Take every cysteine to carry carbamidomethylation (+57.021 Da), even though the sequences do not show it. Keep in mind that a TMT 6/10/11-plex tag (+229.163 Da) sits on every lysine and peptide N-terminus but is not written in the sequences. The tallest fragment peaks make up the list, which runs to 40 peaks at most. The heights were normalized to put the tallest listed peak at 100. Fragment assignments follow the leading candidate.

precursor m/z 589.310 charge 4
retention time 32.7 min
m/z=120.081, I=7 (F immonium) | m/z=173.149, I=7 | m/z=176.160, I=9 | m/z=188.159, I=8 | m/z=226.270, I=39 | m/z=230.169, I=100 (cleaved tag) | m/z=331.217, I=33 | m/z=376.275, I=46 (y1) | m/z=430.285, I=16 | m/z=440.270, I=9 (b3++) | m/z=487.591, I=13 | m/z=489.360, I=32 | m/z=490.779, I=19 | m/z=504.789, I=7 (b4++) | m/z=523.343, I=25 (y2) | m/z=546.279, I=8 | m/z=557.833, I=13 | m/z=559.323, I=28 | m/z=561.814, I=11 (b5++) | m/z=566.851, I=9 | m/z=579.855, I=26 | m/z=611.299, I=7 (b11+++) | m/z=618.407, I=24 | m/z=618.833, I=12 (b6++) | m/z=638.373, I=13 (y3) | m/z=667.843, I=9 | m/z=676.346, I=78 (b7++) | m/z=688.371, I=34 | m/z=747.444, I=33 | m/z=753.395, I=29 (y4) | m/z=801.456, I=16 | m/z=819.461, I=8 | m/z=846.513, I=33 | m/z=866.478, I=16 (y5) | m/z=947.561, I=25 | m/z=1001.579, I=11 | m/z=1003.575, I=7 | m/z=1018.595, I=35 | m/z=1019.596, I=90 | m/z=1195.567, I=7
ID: YKEENNDHLDDFK, probability 99%
Mods: only the fixed ones; Formula: C96[13C]12H163N22[15N]3O33; Calculated mass: 2353.2159 Da; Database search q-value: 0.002; Protein match: Ubiquitin carboxyl-terminal hydrolase 8 (USP8, P40818); Position in protein: 893-905; Measured neutral mass: 2353.211 Da

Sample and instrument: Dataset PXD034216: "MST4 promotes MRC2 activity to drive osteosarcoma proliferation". Sample species: Homo sapiens. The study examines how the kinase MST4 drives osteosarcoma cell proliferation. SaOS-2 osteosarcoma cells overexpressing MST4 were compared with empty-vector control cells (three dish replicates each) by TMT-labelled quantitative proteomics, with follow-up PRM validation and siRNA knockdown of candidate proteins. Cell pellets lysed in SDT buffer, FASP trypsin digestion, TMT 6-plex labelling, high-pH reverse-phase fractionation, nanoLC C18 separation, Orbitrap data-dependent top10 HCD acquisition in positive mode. The proteins had been digested by trypsin. How were the spectra acquired? On Orbitrap Fusion, using HCD.